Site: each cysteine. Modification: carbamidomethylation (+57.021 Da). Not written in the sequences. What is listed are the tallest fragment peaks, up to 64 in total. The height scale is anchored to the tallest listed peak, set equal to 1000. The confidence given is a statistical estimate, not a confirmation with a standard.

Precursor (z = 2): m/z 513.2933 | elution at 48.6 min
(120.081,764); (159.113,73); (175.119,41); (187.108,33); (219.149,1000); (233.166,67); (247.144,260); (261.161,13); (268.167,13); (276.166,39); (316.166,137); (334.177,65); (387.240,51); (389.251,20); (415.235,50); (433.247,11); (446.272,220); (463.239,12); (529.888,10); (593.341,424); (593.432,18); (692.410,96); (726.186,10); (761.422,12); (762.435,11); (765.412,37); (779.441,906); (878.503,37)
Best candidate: FVSVFGITR 0.99
Modifications: none; Cleavages seen: 8 of 8; From protein: Advillin (AVIL, O75366); Residues: 790-798; Order not fixed by the main ion series: none
Peaks accounted for: imm F 120.081, internal VS-CO 159.113, y1 175.119, internal VS 187.108, a2 219.149, b2 247.144, y2 276.166, b3-H2O 316.166, b3 334.177, y3 389.251, b4-H2O 415.235, b4 433.247, y4 446.272, y5 593.341, y6 692.410, y7 779.441, y8 878.503

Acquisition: The sample originates from Homo sapiens. The spectra were recorded with HCD fragmentation.